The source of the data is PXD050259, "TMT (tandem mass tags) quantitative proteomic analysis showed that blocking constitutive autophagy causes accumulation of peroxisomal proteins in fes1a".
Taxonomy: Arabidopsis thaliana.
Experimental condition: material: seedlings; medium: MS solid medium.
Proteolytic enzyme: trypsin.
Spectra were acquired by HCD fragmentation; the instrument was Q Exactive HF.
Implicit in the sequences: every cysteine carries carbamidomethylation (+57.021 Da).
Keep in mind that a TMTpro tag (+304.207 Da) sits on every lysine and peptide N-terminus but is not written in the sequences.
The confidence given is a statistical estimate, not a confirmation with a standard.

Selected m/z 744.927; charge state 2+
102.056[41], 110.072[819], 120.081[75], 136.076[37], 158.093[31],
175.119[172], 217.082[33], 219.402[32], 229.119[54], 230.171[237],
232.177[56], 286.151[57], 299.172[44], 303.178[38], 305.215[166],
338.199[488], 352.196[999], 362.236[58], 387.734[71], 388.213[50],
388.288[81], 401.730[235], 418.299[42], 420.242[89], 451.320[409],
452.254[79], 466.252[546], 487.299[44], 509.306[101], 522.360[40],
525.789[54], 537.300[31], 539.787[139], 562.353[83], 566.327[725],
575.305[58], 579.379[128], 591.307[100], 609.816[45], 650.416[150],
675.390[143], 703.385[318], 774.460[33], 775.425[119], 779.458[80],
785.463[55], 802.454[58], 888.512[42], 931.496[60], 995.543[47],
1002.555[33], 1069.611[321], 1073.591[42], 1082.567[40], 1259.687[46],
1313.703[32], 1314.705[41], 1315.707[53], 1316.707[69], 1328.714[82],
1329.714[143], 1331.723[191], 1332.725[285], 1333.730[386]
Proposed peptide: DGNIALNAIQR, fairly high, 90%
PTMs: only the fixed ones
Chemical formula: C57[13C]7H110N18[15N]2O20
Calculated mass: 1487.8381 Da
Bonds covered: 9 of 10
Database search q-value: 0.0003
Neutral mass: 1487.839 Da
Residues whose order the peaks leave open: G2-N3
Marked peaks: 175.12 y1; 303.18 y2; 487.30 y4; 785.46 y7; 1069.61 y10; 420.24 b1; 591.31 b3; 775.43 b5; 888.51 b6; 1002.56 b7; 1073.59 b8; 158.09 y1-NH3; 286.15 y2-NH3; 305.22 cleaved tag
Looks chimeric with: GFGHVEFASSEEAQK, charge 3, m/z 744.39; its peaks: 451.32 y1; 509.31 b2; 566.33 b3; 579.38 y2; 650.42 y3; 703.39 b4; 779.46 y4; 802.45 b5; 931.50 b6; 1082.57 y7